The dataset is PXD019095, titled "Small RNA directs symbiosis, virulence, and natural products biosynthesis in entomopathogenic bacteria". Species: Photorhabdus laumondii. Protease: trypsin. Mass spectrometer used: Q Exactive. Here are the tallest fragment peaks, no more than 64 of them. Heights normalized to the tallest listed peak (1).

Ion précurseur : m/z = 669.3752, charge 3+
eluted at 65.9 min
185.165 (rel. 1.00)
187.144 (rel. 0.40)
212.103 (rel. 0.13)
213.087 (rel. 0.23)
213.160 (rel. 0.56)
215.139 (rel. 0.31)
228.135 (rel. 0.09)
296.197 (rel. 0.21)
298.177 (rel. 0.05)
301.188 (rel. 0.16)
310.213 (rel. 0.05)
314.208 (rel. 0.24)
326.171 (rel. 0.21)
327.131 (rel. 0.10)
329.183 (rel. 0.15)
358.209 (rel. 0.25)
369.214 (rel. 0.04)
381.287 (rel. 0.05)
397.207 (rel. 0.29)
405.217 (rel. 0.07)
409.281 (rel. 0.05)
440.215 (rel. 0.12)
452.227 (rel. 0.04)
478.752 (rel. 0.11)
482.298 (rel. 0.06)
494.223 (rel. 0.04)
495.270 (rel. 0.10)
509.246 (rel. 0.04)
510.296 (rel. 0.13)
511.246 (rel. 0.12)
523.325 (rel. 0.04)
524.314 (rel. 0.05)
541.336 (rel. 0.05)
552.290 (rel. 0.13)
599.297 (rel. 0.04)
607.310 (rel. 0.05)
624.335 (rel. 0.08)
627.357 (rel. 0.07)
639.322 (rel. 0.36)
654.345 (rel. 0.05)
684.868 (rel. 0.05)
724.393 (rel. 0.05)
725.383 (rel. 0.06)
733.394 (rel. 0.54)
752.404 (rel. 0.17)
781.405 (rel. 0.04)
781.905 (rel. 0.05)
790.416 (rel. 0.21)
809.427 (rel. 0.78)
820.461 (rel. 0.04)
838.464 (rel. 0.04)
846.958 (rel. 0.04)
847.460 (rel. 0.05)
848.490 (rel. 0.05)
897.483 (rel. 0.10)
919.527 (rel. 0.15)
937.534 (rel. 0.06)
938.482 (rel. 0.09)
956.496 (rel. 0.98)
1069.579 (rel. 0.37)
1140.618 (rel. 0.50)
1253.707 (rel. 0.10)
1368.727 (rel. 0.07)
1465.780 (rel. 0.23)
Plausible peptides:
  VLTLNPDIAIFGLSGHGPGK: 0.99
Modified residues: none | Precursor mass error: +2.0 ppm | Share of listed intensity explained: 92% | Bond coverage: 16 of 19 | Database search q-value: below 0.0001 | Protein match: ABC transporter substrate-binding protein (GPY51_01635, A0A6L9JFS6) | Species: Photorhabdus laumondii | Measured neutral mass: 2005.104 Da | Order not fixed by the main ion series: V1-L2, P18-K20
Peaks accounted for:
y(3)+	301.19
y(4)+	358.21
y(5)+	495.27
y(6)+	552.29
y(7)+	639.32
y(8)+	752.40
y(9)+	809.43
y(9)++	405.22
y(10)+	956.50
y(10)++	478.75
y(11)+	1069.58
y(12)+	1140.62
y(13)+	1253.71
y(13)++	627.36
y(14)+	1368.73
y(14)++	684.87
y(15)+	1465.78
y(15)++	733.39
y(16)++	790.42
y(17)++	846.96
y(18)++	897.48
b(2)+	213.16
b(3)+	314.21
b(5)+	541.34
b(9)+	937.53
y(10)-H2O+	938.48
y(15)-H2O++	724.39
y(16)-H2O++	781.41
y(16)-NH3++	781.91
b(3)-H2O+	296.20
b(4)-H2O+	409.28
b(5)-H2O+	523.33
b(5)-NH3+	524.31
b(8)-H2O+	848.49
b(9)-H2O+	919.53
a(2)+	185.17
LT-CO internal	187.14
NP internal	212.10
PD internal	213.09
LT internal	215.14
LN internal	228.14
PDI internal	326.17
NPD internal	327.13
TLN internal	329.18
PDIA internal	397.21
LNPD internal	440.22
PDIAI internal	510.30
y(17)++ 13C	847.46